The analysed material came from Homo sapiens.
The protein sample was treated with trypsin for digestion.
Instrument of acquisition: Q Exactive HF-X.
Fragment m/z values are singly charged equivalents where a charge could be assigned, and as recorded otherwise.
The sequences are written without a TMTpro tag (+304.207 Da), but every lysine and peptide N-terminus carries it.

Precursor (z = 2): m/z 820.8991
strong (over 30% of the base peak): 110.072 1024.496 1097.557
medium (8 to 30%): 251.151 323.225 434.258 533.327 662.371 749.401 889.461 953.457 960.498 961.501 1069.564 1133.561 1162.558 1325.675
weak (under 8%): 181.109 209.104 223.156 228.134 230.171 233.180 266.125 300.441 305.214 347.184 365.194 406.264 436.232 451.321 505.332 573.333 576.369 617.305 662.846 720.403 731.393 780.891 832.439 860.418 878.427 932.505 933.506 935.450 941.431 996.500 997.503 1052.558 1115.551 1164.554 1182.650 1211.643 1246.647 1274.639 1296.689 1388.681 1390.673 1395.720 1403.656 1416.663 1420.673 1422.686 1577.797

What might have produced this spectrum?
EVESM[Oxidation]GAHLNAY - firm

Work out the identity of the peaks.
Imm-H = 110.072; b7 = 1024.496; b8-CH4SO = 1097.557; b7-CH4SO isotope = 961.501; b7-CH4SO = 960.498; b6-CH4SO = 889.461; b1 = 434.258; b3 = 662.371; b6 = 953.457; b2 = 533.327; b4 = 749.401; b10 = 1388.681; b4-H2O = 731.393; y5 = 617.305; b5-H2O = 878.427; a9 = 1246.647; b9 = 1274.639; cleaved tag = 305.214; internal-HLN = 365.194; a2 = 505.332; b11-CH4SO = 1395.720; internal-AHLN = 436.232; b5-CH4SO = 832.439; a7 = 996.500; a1 = 406.264; internal-GAH = 266.125; b6-H2O = 935.450

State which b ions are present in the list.
b1, b2, b3, b4, b6, b7, b9 and b10.